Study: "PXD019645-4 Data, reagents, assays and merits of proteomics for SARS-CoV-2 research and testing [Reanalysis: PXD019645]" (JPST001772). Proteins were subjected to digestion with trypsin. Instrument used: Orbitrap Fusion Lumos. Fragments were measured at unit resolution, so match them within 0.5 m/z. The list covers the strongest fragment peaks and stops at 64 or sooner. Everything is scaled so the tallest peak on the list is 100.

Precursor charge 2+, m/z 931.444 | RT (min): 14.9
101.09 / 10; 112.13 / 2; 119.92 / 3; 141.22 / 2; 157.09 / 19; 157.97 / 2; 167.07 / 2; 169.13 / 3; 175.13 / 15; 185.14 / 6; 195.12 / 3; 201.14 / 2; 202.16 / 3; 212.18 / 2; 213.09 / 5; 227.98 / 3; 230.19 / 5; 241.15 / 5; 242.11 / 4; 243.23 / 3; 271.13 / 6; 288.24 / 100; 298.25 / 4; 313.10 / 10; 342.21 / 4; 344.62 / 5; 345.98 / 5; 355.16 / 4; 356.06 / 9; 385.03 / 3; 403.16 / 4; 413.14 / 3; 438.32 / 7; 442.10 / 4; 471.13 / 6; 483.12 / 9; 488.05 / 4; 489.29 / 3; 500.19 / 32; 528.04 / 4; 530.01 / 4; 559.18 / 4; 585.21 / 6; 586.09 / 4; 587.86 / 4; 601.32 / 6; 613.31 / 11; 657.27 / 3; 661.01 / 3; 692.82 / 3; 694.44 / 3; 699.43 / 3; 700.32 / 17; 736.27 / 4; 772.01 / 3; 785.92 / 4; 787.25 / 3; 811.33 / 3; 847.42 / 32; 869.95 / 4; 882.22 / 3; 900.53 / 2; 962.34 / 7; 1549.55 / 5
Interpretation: ALQEDDDLDFSLPDIR - high, 99%
Modifications: none | Molecular formula: C80H124N20O31 | Stretches of unproven order: A1-L2
Explained peaks: imm(F) (119.92); a(2) or y(1)-18 (157.09); b(2)-18 (167.07); y(1) (175.13); b(2) (185.14); y(2)-17 (271.13); y(2) (288.24); b(3) (313.10); y(3) (403.16); b(4) (442.10); y(4)-17 (483.12); y(4) (500.19); y(5) (613.31); y(6) (700.32); b(7) (787.25); y(7) (847.42); y(8) (962.34); y(13) (1549.55)